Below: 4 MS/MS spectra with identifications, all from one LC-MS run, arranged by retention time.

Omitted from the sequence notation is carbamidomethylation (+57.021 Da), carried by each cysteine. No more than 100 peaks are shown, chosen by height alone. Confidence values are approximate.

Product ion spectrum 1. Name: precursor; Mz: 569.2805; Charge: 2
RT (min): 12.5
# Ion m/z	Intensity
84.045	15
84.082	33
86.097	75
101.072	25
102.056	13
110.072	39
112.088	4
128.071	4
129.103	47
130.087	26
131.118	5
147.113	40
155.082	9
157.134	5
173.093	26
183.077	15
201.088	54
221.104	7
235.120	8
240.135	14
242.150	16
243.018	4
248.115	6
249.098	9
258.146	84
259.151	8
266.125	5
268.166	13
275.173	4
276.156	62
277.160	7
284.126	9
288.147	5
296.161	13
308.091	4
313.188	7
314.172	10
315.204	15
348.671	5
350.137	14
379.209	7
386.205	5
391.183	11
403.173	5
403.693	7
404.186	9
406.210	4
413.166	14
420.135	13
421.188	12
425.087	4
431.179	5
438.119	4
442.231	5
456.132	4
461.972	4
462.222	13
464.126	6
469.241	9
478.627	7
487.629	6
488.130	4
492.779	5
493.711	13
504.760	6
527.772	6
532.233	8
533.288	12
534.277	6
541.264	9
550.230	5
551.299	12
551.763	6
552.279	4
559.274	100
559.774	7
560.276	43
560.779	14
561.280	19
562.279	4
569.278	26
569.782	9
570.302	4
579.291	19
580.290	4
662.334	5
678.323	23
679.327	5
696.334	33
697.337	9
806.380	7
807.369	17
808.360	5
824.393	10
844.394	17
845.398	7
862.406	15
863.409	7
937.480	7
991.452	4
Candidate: EAIQHPADEK (confidence 0.99)
Mods: none
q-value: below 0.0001
From protein: CYFIP-related Rac1 interactor B (CYRIB, Q9NUQ9)
Order taken from the database: none
Annotation: 559.27 y5; 258.15 y2-H2O; 86.10 Imm-L/I; 276.16 y2; 201.09 b2; 129.10 y1-H2O; 560.28 y5 isotope; 147.11 y1; 110.07 Imm-H; 696.33 y6; 84.08 Imm-K-NH3; 173.09 a2; 130.09 y1-NH3; 101.07 Imm-Q; 678.32 y6-H2O; 561.28 y5 2nd isotope; 579.29 b5; 807.37 y7-NH3; 844.39 b8-H2O; 242.15 int. IQ; 84.05 Imm-E-H2O; 183.08 b2-H2O; 862.41 b8; 413.17 int. PADE; 102.06 a1; 462.22 y4; 296.16 b3-H2O; 421.19 int. HPAD; 551.30 a5; 391.18 y3; 314.17 b3; 824.39 y7; 284.13 int. PAD; 541.26 y5-H2O; 697.34 y6 isotope; 469.24 y8++; 404.19 y7-NH3++; 235.12 int. HP; 259.15 y2-H2O isotope; 277.16 y2 isotope; 806.38 y7-H2O; 403.69 y7-H2O++; 937.48 y8; 379.21 int. IQH; 313.19 int. AIQ; 845.40 b8-H2O isotope; 863.41 b8 isotope; 504.76 y9++; 679.33 y6-H2O isotope; 266.13 int. QH; 442.23 b4; 348.67 y6++; 562.28 y5 3rd isotope; 580.29 b5 isotope; 991.45 b9

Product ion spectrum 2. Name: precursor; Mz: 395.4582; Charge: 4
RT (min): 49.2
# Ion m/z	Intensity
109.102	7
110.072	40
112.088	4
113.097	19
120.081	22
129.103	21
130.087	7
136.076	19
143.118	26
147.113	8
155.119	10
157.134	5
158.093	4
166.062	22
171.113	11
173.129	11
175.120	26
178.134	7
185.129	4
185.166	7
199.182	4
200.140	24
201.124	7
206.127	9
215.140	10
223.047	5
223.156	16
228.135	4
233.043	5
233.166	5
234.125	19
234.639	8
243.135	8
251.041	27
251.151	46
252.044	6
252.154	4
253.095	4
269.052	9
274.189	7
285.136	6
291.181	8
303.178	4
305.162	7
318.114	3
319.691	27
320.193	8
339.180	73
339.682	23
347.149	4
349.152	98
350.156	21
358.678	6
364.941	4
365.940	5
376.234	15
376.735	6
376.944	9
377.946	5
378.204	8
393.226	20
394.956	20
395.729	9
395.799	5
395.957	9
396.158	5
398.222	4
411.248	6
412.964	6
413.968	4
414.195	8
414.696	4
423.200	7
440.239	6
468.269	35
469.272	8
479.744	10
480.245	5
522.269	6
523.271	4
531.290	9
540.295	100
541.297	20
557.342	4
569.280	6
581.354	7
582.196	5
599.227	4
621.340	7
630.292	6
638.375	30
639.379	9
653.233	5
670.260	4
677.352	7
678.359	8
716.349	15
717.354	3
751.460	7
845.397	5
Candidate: NQDHYAVLGLGHVR (confidence 0.99)
Mods: none
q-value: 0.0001
From protein: DnaJ homolog subfamily C member 2 (DNAJC2, Q99543)
Order taken from the database: N1-V7
Annotation: 110.07 Imm-H; 468.27 y4; 638.38 y6; 319.69 y6++; 175.12 y1; 136.08 Imm-Y; 376.23 y7++; 639.38 y6 isotope; 206.13 y3++; 469.27 y4 isotope; 234.64 y4++; 320.19 y6++ isotope; 291.18 y5++; 581.35 y5; 751.46 y7; 274.19 y2; 376.74 y7++ isotope; 411.25 y3; 228.14 int. GLG; 158.09 y1-NH3; 112.09 Imm-R-NH3

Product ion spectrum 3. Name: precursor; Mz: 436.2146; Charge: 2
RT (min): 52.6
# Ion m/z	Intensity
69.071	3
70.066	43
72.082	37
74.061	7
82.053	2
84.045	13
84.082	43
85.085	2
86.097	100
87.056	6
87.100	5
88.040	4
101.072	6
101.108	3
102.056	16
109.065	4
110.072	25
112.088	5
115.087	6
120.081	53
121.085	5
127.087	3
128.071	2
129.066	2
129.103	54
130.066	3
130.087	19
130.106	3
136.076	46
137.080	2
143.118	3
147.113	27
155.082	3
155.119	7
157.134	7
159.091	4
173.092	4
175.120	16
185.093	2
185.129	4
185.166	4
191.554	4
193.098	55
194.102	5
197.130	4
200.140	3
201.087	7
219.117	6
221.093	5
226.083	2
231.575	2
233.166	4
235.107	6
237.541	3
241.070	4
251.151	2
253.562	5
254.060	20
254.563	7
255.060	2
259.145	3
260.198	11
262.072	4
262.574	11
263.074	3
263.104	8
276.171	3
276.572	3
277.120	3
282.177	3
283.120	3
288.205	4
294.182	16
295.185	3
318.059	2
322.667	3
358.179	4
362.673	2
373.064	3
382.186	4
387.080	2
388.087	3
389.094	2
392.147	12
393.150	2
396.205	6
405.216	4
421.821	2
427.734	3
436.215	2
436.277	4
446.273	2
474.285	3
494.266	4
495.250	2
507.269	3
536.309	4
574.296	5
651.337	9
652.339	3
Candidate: GYDFEIK (confidence 0.90)
Mods: none
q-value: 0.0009
From protein: Kinetochore protein NDC80 homolog (NDC80, O14777)
Order taken from the database: G1-Y2, F4-E5
Annotation: 86.10 Imm-L/I; 193.10 a2; 129.10 y1-H2O; 120.08 Imm-F; 136.08 Imm-Y; 84.08 Imm-K-NH3; 147.11 y1; 130.09 y1-NH3; 102.06 Imm-E; 84.05 Imm-E-H2O; 392.15 int. DFE; 260.20 y2; 651.34 y5; 221.09 b2; 87.10 Imm-L/I isotope; 194.10 a2 isotope; 121.09 Imm-F isotope; 88.04 Imm-D; 536.31 y4; 101.11 Imm-K; 130.11 y1-H2O isotope; 652.34 y5 isotope; 137.08 Imm-Y isotope; 393.15 int. DFE isotope; 85.09 Imm-K-NH3 isotope; 436.22 precursor++

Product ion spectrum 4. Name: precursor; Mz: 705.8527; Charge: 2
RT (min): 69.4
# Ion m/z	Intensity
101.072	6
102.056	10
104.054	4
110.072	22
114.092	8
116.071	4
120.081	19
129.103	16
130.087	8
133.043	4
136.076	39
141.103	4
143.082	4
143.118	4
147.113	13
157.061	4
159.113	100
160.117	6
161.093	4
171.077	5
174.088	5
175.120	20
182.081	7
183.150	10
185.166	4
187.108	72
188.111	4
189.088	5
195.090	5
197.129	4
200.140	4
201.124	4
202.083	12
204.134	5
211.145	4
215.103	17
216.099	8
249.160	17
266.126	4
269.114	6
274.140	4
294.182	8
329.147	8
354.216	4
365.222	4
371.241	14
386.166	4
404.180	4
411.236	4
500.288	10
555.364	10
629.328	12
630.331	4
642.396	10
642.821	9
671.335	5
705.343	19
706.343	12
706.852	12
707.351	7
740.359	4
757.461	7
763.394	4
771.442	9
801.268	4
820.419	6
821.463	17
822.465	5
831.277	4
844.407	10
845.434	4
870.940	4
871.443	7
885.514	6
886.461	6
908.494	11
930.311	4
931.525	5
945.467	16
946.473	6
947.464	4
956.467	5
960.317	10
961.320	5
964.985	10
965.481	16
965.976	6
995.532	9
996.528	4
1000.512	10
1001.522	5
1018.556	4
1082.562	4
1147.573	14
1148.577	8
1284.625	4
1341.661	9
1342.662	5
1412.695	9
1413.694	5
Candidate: DVNSSSPVM[Oxidation]LAFK (confidence 0.99)
Mods: oxidation on M9
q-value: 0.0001
From protein: Translin-associated protein X (TSNAX, Q99598)
Order taken from the database: D1-V2, P7-L10
Annotation: 187.11 a2; 120.08 Imm-F; 821.46 y7; 215.10 b2; 129.10 y1-H2O; 147.11 y1; 908.49 y8; 995.53 y9; 294.18 y2; 329.15 b3; 130.09 y1-NH3; 757.46 y7-CH4SO; 822.47 y7 isotope; 931.53 y9-CH4SO; 365.22 y3; 996.53 y9 isotope; 411.24 y7++; 1018.56 y10-CH4SO; 104.05 Imm-M; 1082.56 y10; 188.11 a2 isotope

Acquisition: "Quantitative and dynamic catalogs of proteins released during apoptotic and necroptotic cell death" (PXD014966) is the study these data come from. This one is from Homo sapiens. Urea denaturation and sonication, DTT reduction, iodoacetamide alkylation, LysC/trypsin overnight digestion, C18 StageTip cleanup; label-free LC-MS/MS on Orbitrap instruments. The peptides result from digestion with trypsin. Fragmentation by HCD.